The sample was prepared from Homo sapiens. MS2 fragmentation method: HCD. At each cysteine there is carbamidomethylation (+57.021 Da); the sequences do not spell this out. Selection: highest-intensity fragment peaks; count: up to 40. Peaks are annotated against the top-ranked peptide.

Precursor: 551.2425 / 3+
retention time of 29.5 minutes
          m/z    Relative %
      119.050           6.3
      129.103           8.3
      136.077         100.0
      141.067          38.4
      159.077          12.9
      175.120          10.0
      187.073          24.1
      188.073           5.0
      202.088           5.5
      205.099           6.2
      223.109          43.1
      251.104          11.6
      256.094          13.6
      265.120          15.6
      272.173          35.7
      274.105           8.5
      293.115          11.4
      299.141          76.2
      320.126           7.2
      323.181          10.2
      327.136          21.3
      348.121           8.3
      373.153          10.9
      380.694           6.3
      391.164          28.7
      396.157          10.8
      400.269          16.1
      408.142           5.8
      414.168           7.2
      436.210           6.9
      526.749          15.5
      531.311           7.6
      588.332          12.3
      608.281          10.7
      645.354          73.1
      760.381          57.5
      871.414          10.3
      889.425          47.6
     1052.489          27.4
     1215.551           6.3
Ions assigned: y(1) +R 175.120; y(2) +P 272.173; y(3) +K 400.269; y(4) +M 531.311; y(5) +G 588.332; y(6) +G 645.354; y(6)^2 323.181; y(7) +D 760.381; y(7)^2 380.694; y(8) +E 889.425; y(9) +Y 1052.489; y(9)^2 526.749; y(10) +Y 1215.551; y(10)^2 608.281; b(2) +AD 187.073; b(3) +S 274.105; y(8)-18 871.414; y(8)-18^2 436.210; b(3)-18 256.094; a(2) 159.077; int(SY-28) 223.109; int(SY) 251.104; int(YE-28) 265.120; int(YE) 293.115; int(YY-28) 299.141; int(YY) 327.136; int(SYY-18) 396.157; int(YED) 408.142; int(SYY) 414.168; Y immonium 136.077
Rank 1: ADSYYYEDGGMKPR [confident]
Mods: none; Calculated mass: 1650.6984 Da; Precursor error: +4.4 ppm; Share of listed intensity explained: 85%; Protein: Coiled-coil domain-containing protein 50 (CCDC50, Q8IVM0); Protein positions: 141-154; Protein's organism: Homo sapiens; Observed mass: 1650.706 Da; Residues the ladder does not order: A1-D2